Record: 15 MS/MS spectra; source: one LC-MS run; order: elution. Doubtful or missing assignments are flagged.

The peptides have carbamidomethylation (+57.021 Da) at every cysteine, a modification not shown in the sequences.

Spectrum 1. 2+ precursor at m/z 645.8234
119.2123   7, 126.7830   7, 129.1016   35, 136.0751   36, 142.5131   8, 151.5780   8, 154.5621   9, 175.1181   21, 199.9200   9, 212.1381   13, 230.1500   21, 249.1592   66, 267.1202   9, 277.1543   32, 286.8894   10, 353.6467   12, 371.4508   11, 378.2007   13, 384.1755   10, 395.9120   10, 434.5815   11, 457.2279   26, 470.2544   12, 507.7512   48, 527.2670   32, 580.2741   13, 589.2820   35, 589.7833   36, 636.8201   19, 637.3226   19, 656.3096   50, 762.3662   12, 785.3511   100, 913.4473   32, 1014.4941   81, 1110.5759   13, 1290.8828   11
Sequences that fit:
- IYTKEEGASHR (very strong)
Formula: C55H87N17O19; Precursor mass error: -3.2 ppm; Cleavages seen: 7 of 10; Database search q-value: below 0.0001; Observed mass: 1289.632 Da; Residues the ladder does not order: G7-H10
Fragment annotation:
  136.0751 imm(Y)
  175.1181 y1
  212.1381 int TK-18
  230.1500 int TK
  249.1592 a2
  277.1543 b2
  378.2007 b3
  384.1755 y7-18(2+)
  457.2279 y8(2+)
  507.7512 y9(2+)
  527.2670 y5
  580.2741 y10-18(2+)
  589.2820 y10(2+)
  589.7833 y10(2+) iso1
  636.8201 precursor-18(2+)
  637.3226 precursor-18(2+) iso1
  656.3096 y6
  785.3511 y7
  913.4473 y8
  1014.4941 y9

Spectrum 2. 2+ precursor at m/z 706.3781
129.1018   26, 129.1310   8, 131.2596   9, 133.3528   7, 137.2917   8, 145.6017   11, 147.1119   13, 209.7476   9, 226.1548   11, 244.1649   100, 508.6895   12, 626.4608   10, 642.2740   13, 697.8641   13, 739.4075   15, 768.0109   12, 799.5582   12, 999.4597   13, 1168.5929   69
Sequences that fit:
- KKGVNPDSNEVPK (strong)
Formula: C60H102N18O21; Precursor mass error: -3.6 ppm; Cleavages seen: 3 of 12; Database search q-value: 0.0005; Observed mass: 1410.742 Da; Residues the ladder does not order: K1-D7, S8-V11
Fragment annotation:
  129.1018 y1-18
  147.1119 y1
  226.1548 y2-18
  244.1649 y2
  642.2740 int PDSNEV
  697.8641 precursor-17(2+)
  739.4075 b7
  1168.5929 b11

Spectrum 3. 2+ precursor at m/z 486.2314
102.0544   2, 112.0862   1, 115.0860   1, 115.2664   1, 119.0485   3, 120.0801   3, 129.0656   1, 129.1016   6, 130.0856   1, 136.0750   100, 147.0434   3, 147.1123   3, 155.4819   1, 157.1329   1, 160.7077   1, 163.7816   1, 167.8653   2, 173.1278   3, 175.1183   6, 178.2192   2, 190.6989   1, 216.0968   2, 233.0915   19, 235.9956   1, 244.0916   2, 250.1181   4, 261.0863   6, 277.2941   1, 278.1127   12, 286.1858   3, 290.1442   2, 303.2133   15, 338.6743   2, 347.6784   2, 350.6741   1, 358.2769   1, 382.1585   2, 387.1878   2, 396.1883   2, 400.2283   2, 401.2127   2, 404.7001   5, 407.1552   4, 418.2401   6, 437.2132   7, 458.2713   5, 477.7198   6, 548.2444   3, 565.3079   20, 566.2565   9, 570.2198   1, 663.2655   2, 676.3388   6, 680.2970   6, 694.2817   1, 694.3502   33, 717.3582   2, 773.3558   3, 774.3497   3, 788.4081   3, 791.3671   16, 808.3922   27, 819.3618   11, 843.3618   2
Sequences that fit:
- YNEFDRK (very strong)
Formula: C43H62N12O14; Precursor mass error: -2.7 ppm; Cleavages seen: 6 of 6; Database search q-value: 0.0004; Observed mass: 970.448 Da; Residues the ladder does not order: none
Fragment annotation:
  102.0544 imm(E)
  112.0862 imm(R-17)
  120.0801 imm(F)
  129.1016 y1-18
  130.0856 y1-17
  136.0750 imm(Y)
  147.1123 y1
  216.0968 int NE-28
  244.0916 int NE
  250.1181 a2
  261.0863 b2-17
  278.1127 b2
  286.1858 y2-17
  303.2133 y2
  338.6743 y5-18(2+)
  347.6784 y5(2+)
  396.1883 y6-17(2+)
  400.2283 y3-18
  401.2127 y3-17
  404.7001 y6(2+)
  407.1552 b3
  418.2401 y3
  477.7198 precursor-17(2+)
  548.2444 int EFDR
  565.3079 y4
  676.3388 y5-18
  694.3502 y5
  791.3671 y6-17
  808.3922 y6

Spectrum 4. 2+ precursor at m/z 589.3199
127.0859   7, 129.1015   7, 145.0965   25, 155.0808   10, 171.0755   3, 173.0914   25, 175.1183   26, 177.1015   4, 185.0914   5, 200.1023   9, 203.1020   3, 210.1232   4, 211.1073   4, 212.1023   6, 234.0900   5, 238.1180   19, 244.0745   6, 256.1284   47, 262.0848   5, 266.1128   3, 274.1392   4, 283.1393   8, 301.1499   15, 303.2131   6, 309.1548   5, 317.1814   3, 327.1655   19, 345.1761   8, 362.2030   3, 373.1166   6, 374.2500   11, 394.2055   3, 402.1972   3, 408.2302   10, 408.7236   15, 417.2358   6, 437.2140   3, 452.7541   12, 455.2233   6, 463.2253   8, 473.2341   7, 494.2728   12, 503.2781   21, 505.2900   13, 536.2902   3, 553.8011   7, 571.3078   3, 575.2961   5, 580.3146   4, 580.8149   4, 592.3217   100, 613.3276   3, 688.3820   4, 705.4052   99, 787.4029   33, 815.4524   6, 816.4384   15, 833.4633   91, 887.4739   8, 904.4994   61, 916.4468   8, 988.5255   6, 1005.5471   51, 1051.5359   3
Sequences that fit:
- ATTAQISMAKR (very strong)
Formula: C48H88N16O16S; Precursor mass error: -2.8 ppm; Cleavages seen: 10 of 10; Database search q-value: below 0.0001; Observed mass: 1176.625 Da; Residues the ladder does not order: none
Fragment annotation:
  145.0965 a2
  155.0808 b2-18
  173.0914 b2
  175.1183 y1
  185.0914 int TT-18
  200.1023 int AQ
  203.1020 int TT
  256.1284 b3-18
  274.1392 b3
  283.1393 int TAQ-18
  301.1499 int TAQ
  303.2131 y2
  317.1814 a4
  327.1655 b4-18
  345.1761 b4
  374.2500 y3
  402.1972 int TTAQ
  408.2302 y7-18(2+)
  408.7236 y7-17(2+)
  417.2358 y7(2+)
  452.7541 y8(2+)
  455.2233 b5-18
  473.2341 b5
  494.2728 y9-18(2+)
  503.2781 y9(2+)
  505.2900 y4
  553.8011 y10(2+)
  575.2961 y5-17
  580.3146 precursor-18(2+)
  580.8149 precursor-18(2+) iso1
  592.3217 y5
  688.3820 y6-17
  705.4052 y6
  815.4524 y7-18
  816.4384 y7-17
  833.4633 y7
  887.4739 y8-17
  904.4994 y8
  988.5255 y9-17
  1005.5471 y9

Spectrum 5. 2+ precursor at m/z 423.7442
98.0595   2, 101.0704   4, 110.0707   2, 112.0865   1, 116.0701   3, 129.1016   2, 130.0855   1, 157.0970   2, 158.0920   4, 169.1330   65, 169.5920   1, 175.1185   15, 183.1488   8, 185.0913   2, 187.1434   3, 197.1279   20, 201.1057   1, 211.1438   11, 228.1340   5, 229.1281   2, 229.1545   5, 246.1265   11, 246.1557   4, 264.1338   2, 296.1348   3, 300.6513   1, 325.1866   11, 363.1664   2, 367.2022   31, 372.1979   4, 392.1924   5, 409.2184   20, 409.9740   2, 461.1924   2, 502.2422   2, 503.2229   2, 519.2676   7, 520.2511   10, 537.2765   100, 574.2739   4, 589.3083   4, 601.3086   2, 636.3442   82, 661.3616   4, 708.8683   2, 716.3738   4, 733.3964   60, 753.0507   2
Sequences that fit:
- IPVQYAR (very strong)
Formula: C39H63N11O10; Precursor mass error: -2.5 ppm; Cleavages seen: 6 of 6; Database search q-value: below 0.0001; Observed mass: 845.474 Da; Residues the ladder does not order: none
Fragment annotation:
  101.0704 imm(Q)
  112.0865 imm(R-17)
  158.0920 y1-17
  169.1330 int PV-28
  175.1185 y1
  183.1488 a2
  197.1279 int PV
  211.1438 b2
  228.1340 int VQ
  229.1281 y2-17
  246.1557 y2
  325.1866 int PVQ
  363.1664 int QYA
  367.2022 y6(2+)
  392.1924 y3-17
  409.2184 y3
  519.2676 y4-18
  520.2511 y4-17
  537.2765 y4
  636.3442 y5
  716.3738 y6-17
  733.3964 y6

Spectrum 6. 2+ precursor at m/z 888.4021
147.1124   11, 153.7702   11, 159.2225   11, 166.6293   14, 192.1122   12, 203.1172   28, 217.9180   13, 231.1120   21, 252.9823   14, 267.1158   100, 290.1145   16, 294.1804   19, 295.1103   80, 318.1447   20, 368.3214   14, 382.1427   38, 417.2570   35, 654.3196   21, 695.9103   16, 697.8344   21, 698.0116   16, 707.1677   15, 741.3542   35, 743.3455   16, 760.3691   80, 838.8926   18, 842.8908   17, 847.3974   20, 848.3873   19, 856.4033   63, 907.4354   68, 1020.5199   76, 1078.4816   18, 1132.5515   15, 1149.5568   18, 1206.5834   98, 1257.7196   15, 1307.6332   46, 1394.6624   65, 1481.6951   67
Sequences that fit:
- M(ox)FSSTGELFGNGDRNK (very strong)
Formula: C74H114N22O27S; Precursor mass error: -2.7 ppm; Cleavages seen: 10 of 15; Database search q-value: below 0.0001; Observed mass: 1774.790 Da; Residues the ladder does not order: M1-F2, G10-D13, R14-N15
Fragment annotation:
  147.1124 y1
  231.1120 b2-64
  267.1158 a2
  295.1103 b2
  318.1447 b3-64
  382.1427 b3
  417.2570 y3
  654.3196 y12(2+)
  697.8344 y13(2+)
  741.3542 y14(2+)
  743.3455 y7-17
  760.3691 y7
  856.4033 precursor-64(2+)
  907.4354 y8
  1020.5199 y9
  1149.5568 y10
  1206.5834 y11
  1307.6332 y12
  1394.6624 y13
  1481.6951 y14

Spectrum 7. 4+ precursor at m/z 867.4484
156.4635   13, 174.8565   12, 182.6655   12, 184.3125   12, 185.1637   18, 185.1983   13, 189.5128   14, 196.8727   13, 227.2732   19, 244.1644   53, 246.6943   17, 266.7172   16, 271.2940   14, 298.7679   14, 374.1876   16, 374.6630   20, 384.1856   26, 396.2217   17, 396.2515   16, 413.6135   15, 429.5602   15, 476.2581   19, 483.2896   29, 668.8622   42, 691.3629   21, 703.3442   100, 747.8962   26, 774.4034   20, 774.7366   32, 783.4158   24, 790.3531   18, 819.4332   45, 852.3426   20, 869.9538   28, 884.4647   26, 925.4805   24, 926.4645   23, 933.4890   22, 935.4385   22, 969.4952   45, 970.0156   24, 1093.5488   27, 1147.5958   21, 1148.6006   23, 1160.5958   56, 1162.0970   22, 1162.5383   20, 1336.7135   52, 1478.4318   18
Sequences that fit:
- IVKSDIENFTPSAQAQTAASAPAAKQEASAPAAPK (weak)
Observed mass: 3465.764 Da
Fragment annotation:
  185.1637 a2
  244.1644 y2
  384.1856 int PSAQ
  483.2896 y5
  668.8622 y14(2+)
  747.8962 y16(2+)
  774.4034 y17-18(2+)
  783.4158 y17(2+)
  933.4890 y20(2+)
  969.4952 y10
  1147.5958 b10
  1148.6006 b10 iso1
  1160.5958 y25(2+)
  1336.7135 y14

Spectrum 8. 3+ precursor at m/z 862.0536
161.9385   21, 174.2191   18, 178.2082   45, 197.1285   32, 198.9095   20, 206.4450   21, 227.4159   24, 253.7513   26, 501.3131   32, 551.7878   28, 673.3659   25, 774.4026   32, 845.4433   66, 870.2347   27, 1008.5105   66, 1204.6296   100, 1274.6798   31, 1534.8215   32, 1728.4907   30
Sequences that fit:
- M(ox)HNGM(ox)DFTANTGAPVYATGDGVVAR (strong)
Formula: C108H166N32O38S2; Precursor mass error: -3.6 ppm; Cleavages seen: 6 of 24; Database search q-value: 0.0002; Observed mass: 2583.139 Da; Residues the ladder does not order: M1-A13, P14-V15, G19-D20, G21-R25
Fragment annotation:
  197.1285 int PV
  501.3131 y5
  673.3659 y7
  774.4026 y8
  845.4433 y9
  1008.5105 y10
  1204.6296 y12

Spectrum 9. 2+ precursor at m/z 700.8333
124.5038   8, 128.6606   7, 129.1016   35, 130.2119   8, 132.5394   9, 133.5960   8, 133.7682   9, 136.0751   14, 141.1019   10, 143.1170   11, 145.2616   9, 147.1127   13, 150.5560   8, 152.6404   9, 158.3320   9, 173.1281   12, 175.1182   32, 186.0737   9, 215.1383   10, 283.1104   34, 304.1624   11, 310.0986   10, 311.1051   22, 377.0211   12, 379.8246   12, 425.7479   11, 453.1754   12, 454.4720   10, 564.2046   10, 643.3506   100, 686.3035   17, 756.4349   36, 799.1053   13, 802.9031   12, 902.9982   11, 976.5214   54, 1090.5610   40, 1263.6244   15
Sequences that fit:
- M(ox)YNGYLPGNISR (strong)
Formula: C61H93N17O19S; Precursor mass error: -2.4 ppm; Cleavages seen: 5 of 11; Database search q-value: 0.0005; Observed mass: 1399.652 Da; Residues the ladder does not order: M1-Y2, G4-Y5, P7-S11
Fragment annotation:
  136.0751 imm(Y)
  175.1182 y1
  283.1104 a2
  311.1051 b2
  643.3506 y6
  756.4349 y7
  976.5214 y9
  1090.5610 y10

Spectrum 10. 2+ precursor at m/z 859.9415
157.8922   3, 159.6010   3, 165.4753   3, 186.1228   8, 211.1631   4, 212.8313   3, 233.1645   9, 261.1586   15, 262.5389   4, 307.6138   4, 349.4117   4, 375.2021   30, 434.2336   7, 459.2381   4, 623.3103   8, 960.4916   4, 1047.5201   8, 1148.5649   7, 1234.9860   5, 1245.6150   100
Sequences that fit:
- FLNVPTSQANNVTTGR (strong)
Formula: C73H119N23O25; Precursor mass error: -3.7 ppm; Cleavages seen: 7 of 15; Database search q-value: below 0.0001; Observed mass: 1717.868 Da; Residues the ladder does not order: F1-L2, Q8-V12, T13-R16
Fragment annotation:
  233.1645 a2
  261.1586 b2
  375.2021 b3
  434.2336 y4
  623.3103 y12(2+)
  960.4916 y9
  1047.5201 y10
  1148.5649 y11
  1245.6150 y12

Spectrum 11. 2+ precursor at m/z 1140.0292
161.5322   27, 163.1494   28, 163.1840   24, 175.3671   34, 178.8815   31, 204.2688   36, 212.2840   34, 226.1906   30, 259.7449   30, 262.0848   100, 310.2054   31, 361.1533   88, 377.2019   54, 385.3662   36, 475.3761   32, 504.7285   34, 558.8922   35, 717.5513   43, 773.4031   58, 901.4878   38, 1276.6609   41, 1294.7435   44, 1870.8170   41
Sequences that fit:
- M(ox)NVTDYTYLM(ox)NKPDAITEK (strong)
Formula: C98H155N23O35S2; Precursor mass error: -2.6 ppm; Cleavages seen: 5 of 18; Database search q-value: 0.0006; Observed mass: 2278.044 Da; Residues the ladder does not order: M1-N2, T4-N11, P13-I16, T17-K19
Fragment annotation:
  262.0848 b2
  361.1533 b3
  377.2019 y3
  773.4031 y7
  901.4878 y8

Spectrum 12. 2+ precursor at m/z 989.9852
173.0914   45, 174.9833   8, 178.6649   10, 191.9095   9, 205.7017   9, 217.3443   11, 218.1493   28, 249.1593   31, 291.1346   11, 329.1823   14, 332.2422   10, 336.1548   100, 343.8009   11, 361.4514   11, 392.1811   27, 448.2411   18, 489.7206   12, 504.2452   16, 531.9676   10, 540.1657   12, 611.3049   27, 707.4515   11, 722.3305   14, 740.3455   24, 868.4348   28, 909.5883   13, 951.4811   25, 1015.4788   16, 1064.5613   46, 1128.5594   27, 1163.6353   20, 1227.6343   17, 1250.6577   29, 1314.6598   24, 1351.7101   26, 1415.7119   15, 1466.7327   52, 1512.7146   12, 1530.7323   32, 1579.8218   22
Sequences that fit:
- TAYIDTSVLM(ox)KEYTEAK (very strong)
Formula: C87H139N19O31S; Precursor mass error: -2.4 ppm; Cleavages seen: 13 of 16; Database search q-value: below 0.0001; Observed mass: 1977.956 Da; Residues the ladder does not order: T1-A2, T14-E15, A16-K17
Fragment annotation:
  173.0914 b2
  218.1493 y2
  329.1823 y3-18
  336.1548 b3
  392.1811 int YID
  448.2411 y4
  611.3049 y5
  722.3305 y6-18
  740.3455 y6
  868.4348 y7
  951.4811 y8-64
  1015.4788 y8
  1064.5613 y9-64
  1128.5594 y9
  1163.6353 y10-64
  1227.6343 y10
  1250.6577 y11-64
  1314.6598 y11
  1351.7101 y12-64
  1415.7119 y12
  1466.7327 y13-64
  1512.7146 y13-18
  1530.7323 y13
  1579.8218 y14-64

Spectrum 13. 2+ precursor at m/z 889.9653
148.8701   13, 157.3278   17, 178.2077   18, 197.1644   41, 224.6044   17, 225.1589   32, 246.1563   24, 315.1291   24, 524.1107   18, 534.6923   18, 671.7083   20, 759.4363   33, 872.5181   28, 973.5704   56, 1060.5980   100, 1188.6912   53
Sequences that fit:
- GAADFEKSTLTAVIEAR (strong)
Formula: C77H127N21O27; Precursor mass error: -2.8 ppm; Cleavages seen: 7 of 16; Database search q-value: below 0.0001; Observed mass: 1777.916 Da; Residues the ladder does not order: G1-D4, F5-E6, T11-E15, A16-R17
Fragment annotation:
  246.1563 y2
  315.1291 b4
  759.4363 y7
  872.5181 y8
  973.5704 y9
  1060.5980 y10
  1188.6912 y11

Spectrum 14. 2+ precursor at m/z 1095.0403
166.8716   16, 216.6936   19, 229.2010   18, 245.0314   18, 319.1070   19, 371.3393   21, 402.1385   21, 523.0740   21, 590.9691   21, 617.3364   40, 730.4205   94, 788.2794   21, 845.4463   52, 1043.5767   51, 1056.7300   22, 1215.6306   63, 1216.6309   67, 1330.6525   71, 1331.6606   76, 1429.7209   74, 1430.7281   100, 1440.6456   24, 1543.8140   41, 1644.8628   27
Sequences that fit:
- AGVGNM(ox)TIVDGDVVDITNINR (strong)
Formula: C90H153N27O34S; Precursor mass error: -6.1 ppm; Cleavages seen: 7 of 20; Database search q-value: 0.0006; Observed mass: 2188.066 Da; Residues the ladder does not order: A1-I8, G11-D12, T17-R21
Fragment annotation:
  319.1070 int GNM(ox)
  617.3364 y5
  730.4205 y6
  845.4463 y7
  1043.5767 y9
  1215.6306 y11
  1216.6309 y11 iso1
  1330.6525 y12
  1331.6606 y12 iso1
  1429.7209 y13
  1430.7281 y13 iso1

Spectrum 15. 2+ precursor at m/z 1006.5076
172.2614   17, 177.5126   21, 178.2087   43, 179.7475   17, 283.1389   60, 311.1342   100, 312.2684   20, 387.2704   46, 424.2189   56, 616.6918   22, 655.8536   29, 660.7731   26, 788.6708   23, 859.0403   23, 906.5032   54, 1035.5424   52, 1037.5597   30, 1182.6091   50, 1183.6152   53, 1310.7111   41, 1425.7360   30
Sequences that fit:
- (pyro)-QAGALYDKFEGFVTDLVR (strong)
Formula: C93H138N22O28; Precursor mass error: -2.2 ppm; Cleavages seen: 8 of 17; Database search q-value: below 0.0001; Observed mass: 2011.001 Da; Residues the ladder does not order: Q1-A4, G11-D15, L16-R18
Fragment annotation:
  283.1389 a4
  311.1342 b4
  387.2704 y3
  424.2189 b5
  655.8536 y11(2+)
  906.5032 y8
  1035.5424 y9
  1182.6091 y10
  1183.6152 y10 iso1
  1310.7111 y11
  1425.7360 y12

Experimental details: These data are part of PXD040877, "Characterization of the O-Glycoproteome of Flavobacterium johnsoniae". Source species: Flavobacterium johnsoniae UW101. The sample: strain: UW101; extract: SDS-PAGE gel bands, trypsin digest. Proteolysis was carried out with trypsin. Which instrument? Orbitrap Fusion Lumos.